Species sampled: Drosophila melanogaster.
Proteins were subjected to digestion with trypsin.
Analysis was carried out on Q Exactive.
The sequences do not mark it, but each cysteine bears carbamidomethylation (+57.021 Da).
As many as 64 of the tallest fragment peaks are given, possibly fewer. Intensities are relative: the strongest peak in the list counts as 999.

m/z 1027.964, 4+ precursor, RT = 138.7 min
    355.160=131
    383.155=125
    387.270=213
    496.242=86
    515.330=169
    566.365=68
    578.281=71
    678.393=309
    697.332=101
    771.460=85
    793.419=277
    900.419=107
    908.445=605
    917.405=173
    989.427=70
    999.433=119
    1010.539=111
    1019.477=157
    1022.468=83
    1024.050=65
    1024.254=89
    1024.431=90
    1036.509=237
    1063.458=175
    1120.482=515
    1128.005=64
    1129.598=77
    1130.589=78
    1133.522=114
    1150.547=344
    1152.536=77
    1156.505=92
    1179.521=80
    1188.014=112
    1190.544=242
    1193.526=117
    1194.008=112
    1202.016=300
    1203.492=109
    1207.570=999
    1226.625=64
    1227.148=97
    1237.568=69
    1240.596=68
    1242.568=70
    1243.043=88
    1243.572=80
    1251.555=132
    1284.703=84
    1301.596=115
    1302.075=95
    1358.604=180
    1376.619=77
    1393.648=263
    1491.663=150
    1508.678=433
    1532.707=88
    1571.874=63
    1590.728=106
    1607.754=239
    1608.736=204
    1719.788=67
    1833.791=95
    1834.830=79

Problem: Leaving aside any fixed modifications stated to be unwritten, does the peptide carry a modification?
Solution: No reportable modification.

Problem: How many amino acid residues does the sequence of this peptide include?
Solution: The peptide is 33 residues long.

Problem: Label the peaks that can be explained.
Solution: 387.27 [y3]; 515.33 [y4]; 578.28 [b5]; 678.39 [y5]; 697.33 [y11^2]; 793.42 [y6]; 900.42 [b8]; 908.45 [y7]; 917.41 [b15^2]; 1019.48 [y8-NH3]; 1036.51 [y8]; 1063.46 [b17^2]; 1120.48 [b18^2]; 1133.52 [y9-NH3]; 1150.55 [y9]; 1190.54 [y10-NH3]; 1202.02 [b19^2]; 1207.57 [y10]; 1240.60 [b11]; 1243.04 [b20-NH3^2]; 1251.56 [b20^2]; 1358.60 [b22^2]; 1376.62 [y11-NH3]; 1393.65 [y11]; 1491.66 [y12-NH3]; 1508.68 [y12]; 1532.71 [b13]; 1590.73 [y13-NH3]; 1607.75 [y13]; 1833.79 [b15]

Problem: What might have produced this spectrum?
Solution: VYTDVNAHKPDEYWDYENYVVDWGNQDDYQLVR (very strong)

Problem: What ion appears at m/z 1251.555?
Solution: The peak at m/z 1251.555 is b20^2: the first 20 residues (VYTDVNAHKPDEYWDYENYV), charge 2+.

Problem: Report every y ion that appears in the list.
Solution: y3, y4, y5, y6, y7, y8, y9, y10, y11, y12 and y13.